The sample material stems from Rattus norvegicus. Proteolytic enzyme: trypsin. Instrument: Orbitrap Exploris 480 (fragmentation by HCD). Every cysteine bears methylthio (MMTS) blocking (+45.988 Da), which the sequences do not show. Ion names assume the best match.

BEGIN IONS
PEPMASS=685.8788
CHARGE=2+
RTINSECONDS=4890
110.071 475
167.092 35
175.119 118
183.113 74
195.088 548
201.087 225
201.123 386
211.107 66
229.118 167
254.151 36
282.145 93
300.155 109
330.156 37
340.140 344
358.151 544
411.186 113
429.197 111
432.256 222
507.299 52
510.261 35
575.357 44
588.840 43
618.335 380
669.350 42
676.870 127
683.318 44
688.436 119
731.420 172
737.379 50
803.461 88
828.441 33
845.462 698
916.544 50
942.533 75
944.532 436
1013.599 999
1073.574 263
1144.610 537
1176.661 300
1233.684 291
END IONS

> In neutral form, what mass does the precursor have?
1369.743 Da, the result of (m/z minus 1.00728) times 2.

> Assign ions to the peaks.
110.07 -> imm. H, 167.09 -> a2+, 175.12 -> y1+, 183.11 -> internal-LS-H2O, 195.09 -> b2+, 201.12 -> internal-LS, 229.12 -> internal-ID, 330.16 -> a3+, 340.14 -> b3-H2O+, 358.15 -> b3+, 507.30 -> y9++, 575.36 -> y5+, 588.84 -> y10++, 676.87 -> p-H2O++, 683.32 -> b6+, 688.44 -> y6+, 803.46 -> y7+, 916.54 -> y8+, 1013.60 -> y9+, 1176.66 -> y10+, 1233.68 -> y11+

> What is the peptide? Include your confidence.
HGYPIDILLSSR
Probability correct: 99%

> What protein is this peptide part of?
Flavin-containing monooxygenase (Fmo5, A6K3B5), residues 228 to 239.

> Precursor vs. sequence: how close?
Calc. m/z 685.8750, error +5.6 ppm.